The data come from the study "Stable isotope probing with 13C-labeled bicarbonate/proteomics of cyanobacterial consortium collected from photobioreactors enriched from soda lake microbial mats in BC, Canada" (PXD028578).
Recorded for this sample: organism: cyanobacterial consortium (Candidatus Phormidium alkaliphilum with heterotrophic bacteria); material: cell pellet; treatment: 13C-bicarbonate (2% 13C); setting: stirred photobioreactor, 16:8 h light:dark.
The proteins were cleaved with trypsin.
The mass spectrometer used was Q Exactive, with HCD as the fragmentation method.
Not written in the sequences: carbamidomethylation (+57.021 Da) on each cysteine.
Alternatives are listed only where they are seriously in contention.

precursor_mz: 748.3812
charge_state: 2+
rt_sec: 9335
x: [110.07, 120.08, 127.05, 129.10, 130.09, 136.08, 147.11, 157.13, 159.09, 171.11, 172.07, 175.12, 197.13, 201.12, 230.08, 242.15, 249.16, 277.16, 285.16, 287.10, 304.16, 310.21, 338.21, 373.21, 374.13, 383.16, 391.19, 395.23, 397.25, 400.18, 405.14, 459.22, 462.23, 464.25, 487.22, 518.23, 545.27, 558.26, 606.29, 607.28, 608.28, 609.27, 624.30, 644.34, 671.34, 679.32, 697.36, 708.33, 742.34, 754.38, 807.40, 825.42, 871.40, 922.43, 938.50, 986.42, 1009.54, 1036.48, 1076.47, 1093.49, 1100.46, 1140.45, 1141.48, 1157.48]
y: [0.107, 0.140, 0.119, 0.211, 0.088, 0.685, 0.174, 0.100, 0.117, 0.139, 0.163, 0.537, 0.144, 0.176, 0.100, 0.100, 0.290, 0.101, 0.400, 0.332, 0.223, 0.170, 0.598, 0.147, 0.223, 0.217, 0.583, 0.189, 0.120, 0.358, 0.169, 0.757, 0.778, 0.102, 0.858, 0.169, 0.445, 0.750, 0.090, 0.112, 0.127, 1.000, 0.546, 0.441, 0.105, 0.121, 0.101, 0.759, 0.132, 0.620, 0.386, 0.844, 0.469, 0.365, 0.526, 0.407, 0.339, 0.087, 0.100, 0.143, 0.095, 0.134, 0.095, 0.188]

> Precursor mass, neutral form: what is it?
The expression (m/z − 1.00728) × 2 evaluates to 1494.748 Da.

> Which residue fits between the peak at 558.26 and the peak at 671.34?
The gap is 113.08, which matches leucine or isoleucine (L/I), residue mass 113.08.

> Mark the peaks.
y1: 147.11
y3: 397.25
y6: 697.36
y7: 754.38
y8: 825.42
y9: 938.50
y10: 1009.54
b3: 374.13
b4: 487.22
b5: 558.26
b6: 671.34
y1-H2O: 129.10
y1-NH3: 130.09
a4: 459.22
int LAG: 242.15
immonium H: 110.07
immonium F: 120.08

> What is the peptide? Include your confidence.
[Gln->pyro-Glu]-QFDIALAGGQDHLK
Probability: 0.99

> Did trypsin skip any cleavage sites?
None present.